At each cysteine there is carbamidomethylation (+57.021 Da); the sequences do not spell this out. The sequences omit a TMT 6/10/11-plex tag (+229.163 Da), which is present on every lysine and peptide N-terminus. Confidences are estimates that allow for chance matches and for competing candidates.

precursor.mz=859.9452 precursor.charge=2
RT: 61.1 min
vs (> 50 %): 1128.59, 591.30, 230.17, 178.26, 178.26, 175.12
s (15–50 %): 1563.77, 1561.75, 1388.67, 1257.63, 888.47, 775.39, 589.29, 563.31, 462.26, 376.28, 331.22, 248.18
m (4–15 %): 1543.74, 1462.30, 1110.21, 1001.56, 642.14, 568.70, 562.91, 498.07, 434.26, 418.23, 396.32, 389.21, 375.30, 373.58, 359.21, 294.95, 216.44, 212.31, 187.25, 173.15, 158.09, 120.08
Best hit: TMEPSLLEAEVDR (99%)
Modified residues: only the fixed ones | Precursor mass error: -0.1 ppm | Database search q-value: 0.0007 | Observed mass: 1717.876 Da | Order taken from the database: P4-S5, A9-E10, V11-D12
Identified fragments: y(1) 175.12 | y(3) 389.21 | y(5) 589.29 | y(10) 1128.59 | y(11) 1257.63 | y(12) 1388.67 | b(1) 331.22 | b(2) 462.26 | b(3) 591.30 | b(5) 775.39 | b(6) 888.47 | b(7) 1001.56 | y(1)-NH3 158.09 | a(2) 434.26 | a(3) 563.31 | whole tag 230.17

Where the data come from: This sample is of Cricetulus griseus origin. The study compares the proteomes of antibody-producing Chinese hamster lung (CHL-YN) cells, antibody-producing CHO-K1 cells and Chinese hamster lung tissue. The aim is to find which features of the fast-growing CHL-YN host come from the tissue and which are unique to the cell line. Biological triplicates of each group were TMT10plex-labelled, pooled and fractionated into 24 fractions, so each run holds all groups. Sample details: tmt channels: CHO-K1-IgG cells, CHL-YN-IgG cells, lung tissue (triplicates); fraction: 23. The proteins underwent trypsin digestion. For these measurements the instrument was Orbitrap Fusion Lumos and fragmentation was done by HCD.